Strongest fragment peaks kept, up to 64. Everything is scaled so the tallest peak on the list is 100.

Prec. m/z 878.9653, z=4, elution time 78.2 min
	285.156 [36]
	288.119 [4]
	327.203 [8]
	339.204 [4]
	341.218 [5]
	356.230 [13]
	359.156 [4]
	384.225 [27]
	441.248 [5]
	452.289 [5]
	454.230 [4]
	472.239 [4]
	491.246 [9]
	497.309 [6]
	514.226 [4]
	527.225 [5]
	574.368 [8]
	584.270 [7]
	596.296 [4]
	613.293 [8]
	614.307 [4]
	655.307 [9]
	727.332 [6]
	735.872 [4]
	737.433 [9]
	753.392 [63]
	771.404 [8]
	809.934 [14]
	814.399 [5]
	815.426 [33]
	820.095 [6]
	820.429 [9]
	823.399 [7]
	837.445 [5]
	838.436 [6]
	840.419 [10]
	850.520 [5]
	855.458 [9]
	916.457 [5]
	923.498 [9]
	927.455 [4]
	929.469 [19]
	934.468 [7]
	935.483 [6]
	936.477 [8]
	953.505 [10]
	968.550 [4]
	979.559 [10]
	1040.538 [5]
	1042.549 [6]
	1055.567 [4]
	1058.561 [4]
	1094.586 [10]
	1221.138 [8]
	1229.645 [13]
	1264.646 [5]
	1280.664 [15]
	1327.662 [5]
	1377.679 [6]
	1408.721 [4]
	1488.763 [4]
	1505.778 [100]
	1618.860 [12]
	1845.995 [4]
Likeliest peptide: GINVITEGALSPSGTGNVNIIPQWDELYSAIRK, very high
Mods: none; Formula: C156H250N42O50; Explained intensity: 69%; Backbone bonds with an ion: 17 of 32; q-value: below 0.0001; Precursor neutral mass: 3511.832 Da; Order not fixed by the main ion series: G1-N3, T6-A9, P12-T15, G16-V18, N19-I20, S29-K33
Assigned peaks:
- 285.156: b3+
- 288.119: internal TEG
- 327.203: internal INV
- 341.218: internal NII
- 356.230: a4+
- 359.156: internal TEGA
- 384.225: b4+
- 441.248: internal NVNI
- 452.289: internal IIPQ
- 497.309: b5+
- 514.226: internal PSGTGN
- 527.225: internal PQWD
- 574.368: y5+
- 737.433: y6+
- 753.392: y12++
- 809.934: y13++
- 820.095: y22+++
- 820.429: y22+++ isotope
- 837.445: b9-H2O+
- 838.436: b9-NH3+
- 850.520: y7+
- 855.458: b9+
- 923.498: y15++
- 968.550: b10+
- 979.559: y8+
- 1055.567: b11+
- 1058.561: y18++
- 1094.586: y9+
- 1221.138: y22-NH3++
- 1229.645: y22++
- 1264.646: y23-NH3++
- 1280.664: y10+
- 1408.721: y11+
- 1488.763: y12-NH3+
- 1505.778: y12+
- 1618.860: y13+
- 1845.995: y15+
Probable co-eluting peptide: QPLFDAVYINFGNNLNPNLTNEK/3 at m/z 879.11, with b3+ 339.204, y4+ 491.246, b7+ 771.404, y7+ 815.426, y8+ 929.469, b8+ 934.468, y9+ 1042.549, y12+ 1327.662

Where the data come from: Sample: Maribacter sp. MAR_2009_72. The peptides come from proteins digested with trypsin. The fragmentation method was HCD, and the measurements were made on Q Exactive HF.